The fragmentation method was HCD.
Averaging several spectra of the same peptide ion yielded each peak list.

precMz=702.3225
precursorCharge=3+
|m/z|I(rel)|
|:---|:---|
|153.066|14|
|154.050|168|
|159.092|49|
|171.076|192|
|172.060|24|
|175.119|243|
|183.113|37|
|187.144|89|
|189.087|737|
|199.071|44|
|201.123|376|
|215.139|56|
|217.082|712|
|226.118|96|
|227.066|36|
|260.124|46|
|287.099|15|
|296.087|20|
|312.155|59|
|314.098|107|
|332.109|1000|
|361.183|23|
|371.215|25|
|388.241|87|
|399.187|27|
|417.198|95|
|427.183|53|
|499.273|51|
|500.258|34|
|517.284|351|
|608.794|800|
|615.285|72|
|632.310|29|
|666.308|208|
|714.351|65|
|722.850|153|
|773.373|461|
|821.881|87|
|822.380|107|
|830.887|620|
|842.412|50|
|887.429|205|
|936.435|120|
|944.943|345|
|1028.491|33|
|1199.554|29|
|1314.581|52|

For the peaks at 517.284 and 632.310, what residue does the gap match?
Measured gap 115.026 versus residue mass 115.027: a match to aspartate (D).

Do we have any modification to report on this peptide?
No, none to report.

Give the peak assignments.
175.119 y1, 388.241 y3, 517.284 y4, 632.310 y5, 608.794 y10²⁺, 666.308 y11²⁺, 722.850 y12²⁺, 773.373 y13²⁺, 830.887 y14²⁺, 887.429 y15²⁺, 944.943 y16²⁺, 217.082 b2, 332.109 b3, 371.215 y3-NH3, 499.273 y4-H2O, 500.258 y4-NH3, 615.285 y5-NH3, 714.351 y6-NH3, 842.412 y7-NH3, 1028.491 y8-NH3, 1199.554 y10-NH3, 1314.581 y11-NH3, 821.881 y14-H2O²⁺, 822.380 y14-NH3²⁺, 936.435 y16-NH3²⁺, 199.071 b2-H2O, 314.098 b3-H2O, 427.183 b4-H2O, 189.087 a2, 187.144 internal-TI-CO, 215.139 internal-TI, 287.099 internal-DGN, 159.092 immonium W

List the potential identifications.
SEDIDTIDGNWQVDEGRR - 0.99